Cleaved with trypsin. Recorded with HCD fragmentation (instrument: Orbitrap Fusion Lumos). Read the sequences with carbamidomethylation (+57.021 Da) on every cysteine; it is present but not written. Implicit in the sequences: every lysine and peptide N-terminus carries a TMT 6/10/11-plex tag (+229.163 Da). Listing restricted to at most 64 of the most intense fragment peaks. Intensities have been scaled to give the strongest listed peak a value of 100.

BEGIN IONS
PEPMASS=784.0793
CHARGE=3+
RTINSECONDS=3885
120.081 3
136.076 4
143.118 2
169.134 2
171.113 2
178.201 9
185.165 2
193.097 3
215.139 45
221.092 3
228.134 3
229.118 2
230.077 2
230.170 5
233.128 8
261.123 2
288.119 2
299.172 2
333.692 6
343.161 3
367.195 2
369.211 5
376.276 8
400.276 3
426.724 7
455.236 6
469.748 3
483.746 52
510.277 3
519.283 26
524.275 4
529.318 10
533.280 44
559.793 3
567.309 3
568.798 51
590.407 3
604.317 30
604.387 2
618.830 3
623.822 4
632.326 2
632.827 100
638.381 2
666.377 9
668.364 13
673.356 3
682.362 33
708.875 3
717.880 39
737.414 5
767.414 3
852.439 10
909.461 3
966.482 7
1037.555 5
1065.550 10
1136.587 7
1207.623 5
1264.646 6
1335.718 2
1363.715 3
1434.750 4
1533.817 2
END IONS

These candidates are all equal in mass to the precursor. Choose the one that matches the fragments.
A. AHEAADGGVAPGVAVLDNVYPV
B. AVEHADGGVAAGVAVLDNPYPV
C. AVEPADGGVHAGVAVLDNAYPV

Final answer: B, AVEHADGGVAAGVAVLDNPYPV.

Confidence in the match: 99%
Explained peaks:
  136.08 imm Y
  143.12 internal VA-CO
  171.11 internal VA
  215.14 y2
  228.13 internal GVA
  229.12 internal VE
  230.08 internal DN
  230.17 tag ion
  233.13 internal PY-CO
  261.12 internal PY
  299.17 internal GVAA
  333.69 b4++
  343.16 internal LDN
  369.21 b5++
  400.28 b2
  426.72 b6++
  455.24 b7++
  483.75 b8++
  524.28 b9-H2O++
  529.32 b3
  533.28 b9++
  559.79 b10-H2O++
  568.80 b10++
  604.32 b11++
  623.82 b12-H2O++
  632.83 b12++
  638.38 a4
  666.38 b4
  673.36 b13-H2O++
  682.36 b13++
  708.88 b14-H2O++
  717.88 b14++
  737.41 b5
  767.41 b15++
  852.44 b6
  909.46 b7
  966.48 b8
  1037.56 a9
  1065.55 b9
  1136.59 b10
  1207.62 b11
  1264.65 b12
  1335.72 a13
  1363.72 b13
  1434.75 b14
  1533.82 b15